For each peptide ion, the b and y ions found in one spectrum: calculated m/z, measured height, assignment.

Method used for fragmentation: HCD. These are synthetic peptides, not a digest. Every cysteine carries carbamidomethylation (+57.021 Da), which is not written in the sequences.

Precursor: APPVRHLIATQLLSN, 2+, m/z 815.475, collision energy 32
[133.061, 9.2][y1] [169.097, 11.9][b2]
[220.093, 17.2][y2] [266.150, 2.0][b3]
[333.177, 5.3][y3] [365.218, 1.4][b4]
[386.235, 6.9][b7 2+] [442.777, 12.5][b8 2+]
[446.261, 3.2][y4] [478.295, 20.8][b9 2+]
[521.319, 4.9][b5] [528.819, 19.1][b10 2+]
[574.320, 1.3][y5] [592.849, 100.0][b11 2+]
[649.391, 69.0][b12 2+] [658.378, 6.3][b6]
[705.933, 14.0][b13 2+] [749.449, 5.1][b14 2+]
[771.462, 16.4][b7] [779.957, 4.6][y14 2+]
[884.547, 27.3][b8] [955.584, 15.5][b9]
[1056.631, 7.0][b10] [1184.690, 14.3][b11]
[1297.774, 10.6][b12] [1410.858, 3.6][b13]
[1461.854, 7.9][y13]

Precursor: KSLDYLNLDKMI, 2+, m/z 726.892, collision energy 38
[132.102, 69.3][y1] [216.134, 42.4][b2]
[263.142, 86.9][y2] [329.218, 42.2][b3]
[367.199, 18.0][y6 2+] [391.237, 34.6][y3]
[444.245, 100.0][b4] [607.309, 64.2][b5]
[720.393, 70.5][b6] [834.436, 60.0][b7]
[947.520, 26.7][b8] [1062.547, 82.4][b9]

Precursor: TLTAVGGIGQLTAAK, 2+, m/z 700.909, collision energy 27
[147.113, 43.1][y1] [215.139, 49.6][b2]
[316.187, 12.5][b3] [387.224, 21.4][b4]
[390.235, 9.4][y4] [593.843, 11.1][y13 2+]
[688.399, 31.6][y7] [858.504, 28.2][y9]
[915.526, 100.0][y10] [1014.594, 32.7][y11]
[1186.679, 29.0][y13]

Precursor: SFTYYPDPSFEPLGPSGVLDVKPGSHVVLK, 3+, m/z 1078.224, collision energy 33
[147.113, 7.8][y1] [235.108, 61.0][b2]
[260.197, 9.2][y2] [336.155, 98.8][b3]
[359.265, 14.2][y3] [458.334, 11.6][y4]
[482.801, 4.3][y9 2+] [499.219, 21.5][b4]
[595.393, 5.1][y5] [646.390, 4.4][y12 2+]
[662.282, 7.4][b5] [816.478, 9.2][y16 2+]
[836.499, 100.0][y8] [844.988, 22.5][y17 2+]
[950.057, 49.5][y19 2+] [964.594, 26.1][y9]
[1014.578, 7.1][y20 2+] [1063.662, 44.4][y10]
[1178.689, 11.6][y11] [1180.155, 38.1][y23 2+]
[1286.194, 18.0][y25 2+] [1291.773, 20.4][y12]
[1447.863, 5.9][y14] [1631.948, 14.8][y16]
[1688.969, 13.5][y17] [1899.106, 15.2][y19]